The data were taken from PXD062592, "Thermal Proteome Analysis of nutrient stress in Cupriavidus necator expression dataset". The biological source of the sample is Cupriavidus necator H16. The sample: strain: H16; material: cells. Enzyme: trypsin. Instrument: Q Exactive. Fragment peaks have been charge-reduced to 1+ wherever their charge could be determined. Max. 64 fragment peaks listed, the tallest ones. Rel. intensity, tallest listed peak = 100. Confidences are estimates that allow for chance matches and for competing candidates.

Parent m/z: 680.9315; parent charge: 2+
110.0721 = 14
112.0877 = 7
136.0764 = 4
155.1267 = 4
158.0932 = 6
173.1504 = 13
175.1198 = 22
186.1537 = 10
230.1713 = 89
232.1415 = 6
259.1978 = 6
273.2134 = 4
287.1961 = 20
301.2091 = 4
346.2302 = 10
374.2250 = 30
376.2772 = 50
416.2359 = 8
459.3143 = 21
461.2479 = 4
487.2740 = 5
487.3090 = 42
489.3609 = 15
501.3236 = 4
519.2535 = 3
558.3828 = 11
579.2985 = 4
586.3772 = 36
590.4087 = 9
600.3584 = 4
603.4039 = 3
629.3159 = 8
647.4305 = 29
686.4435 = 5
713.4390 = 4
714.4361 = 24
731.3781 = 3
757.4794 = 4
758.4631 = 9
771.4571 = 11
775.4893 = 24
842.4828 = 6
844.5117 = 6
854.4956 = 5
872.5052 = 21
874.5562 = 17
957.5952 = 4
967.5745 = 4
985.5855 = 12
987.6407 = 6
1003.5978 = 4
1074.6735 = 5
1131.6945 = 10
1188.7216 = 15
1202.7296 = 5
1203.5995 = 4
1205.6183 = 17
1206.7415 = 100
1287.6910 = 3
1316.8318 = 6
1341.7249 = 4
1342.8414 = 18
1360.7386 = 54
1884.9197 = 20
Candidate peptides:
* (+229.16)-GSLVQGTIK(+229.16), 99%
Mods: a TMT 6/10/11-plex tag on the N-terminus and a TMT 6/10/11-plex tag on K9
Theoretical neutral mass: 1359.8491 Da
Precursor error: -0.5 ppm
Backbone bonds with an ion: 8 of 8
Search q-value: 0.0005
Protein: 30S ribosomal protein S1 (rpsA, Q0KDH6)
Protein positions: 456-464
Organism: Cupriavidus necator
Measured neutral mass: 1359.848 Da
Order not shown by the fragments: none
Annotated peaks:
230.17,intact tag
376.28,y1
487.31,b3
586.38,b4
374.23,b2
647.43,y4
775.49,y5
714.44,b5
459.31,a3
872.51,b7
874.56,y6
489.36,y2
985.59,b8
771.46,b6
558.38,a4
346.23,a2
758.46,y5-NH3
590.41,y3
844.51,a7
987.64,y7
259.20,a1
686.44,a5
854.50,b7-H2O
1074.67,y8
757.48,y5-H2O
957.60,a8
967.57,b8-H2O